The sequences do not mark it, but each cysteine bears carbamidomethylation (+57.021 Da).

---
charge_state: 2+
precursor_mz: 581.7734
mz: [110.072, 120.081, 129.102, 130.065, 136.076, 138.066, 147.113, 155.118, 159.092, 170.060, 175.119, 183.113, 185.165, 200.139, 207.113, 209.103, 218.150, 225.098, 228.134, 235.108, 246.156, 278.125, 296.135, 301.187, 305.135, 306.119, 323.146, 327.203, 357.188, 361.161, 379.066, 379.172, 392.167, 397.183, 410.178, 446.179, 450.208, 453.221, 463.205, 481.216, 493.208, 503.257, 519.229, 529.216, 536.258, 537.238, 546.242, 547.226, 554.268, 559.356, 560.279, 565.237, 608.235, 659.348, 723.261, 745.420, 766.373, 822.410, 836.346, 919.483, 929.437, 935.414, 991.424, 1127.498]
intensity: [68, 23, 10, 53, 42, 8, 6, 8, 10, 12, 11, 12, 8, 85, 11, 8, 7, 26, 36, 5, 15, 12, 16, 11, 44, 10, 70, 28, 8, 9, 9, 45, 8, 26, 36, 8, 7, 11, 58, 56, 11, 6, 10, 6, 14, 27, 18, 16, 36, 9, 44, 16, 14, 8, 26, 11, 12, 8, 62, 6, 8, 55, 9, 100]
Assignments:
y1 +K: 147.113
y2 +A: 218.150
y4 +CD: 493.208
y5 +D: 608.235
y6 +D: 723.261
y7 +I: 836.346
y8 +V: 935.414
b2 +NL: 228.134
b3 +V: 327.203
y1-H2O: 129.102
a2: 200.139
Peptide call: NLVIDDCDAK
Match probability: 99%
Molecular formula: C47H79N13O19S
Calculated mass: 1161.5336 Da
Stretches of unproven order: N1-L2, C7-D8

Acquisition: Sample organism: Nicotiana benthamiana. Sample details: material: leaf; extract: streptavidin-enriched biotinylated proteins; treatment: biotin labelling; method: Q Exactive HF, top7; pooled peak list. The peptides come from proteins digested with trypsin. Fragment peaks have been charge-reduced to 1+ wherever their charge could be determined.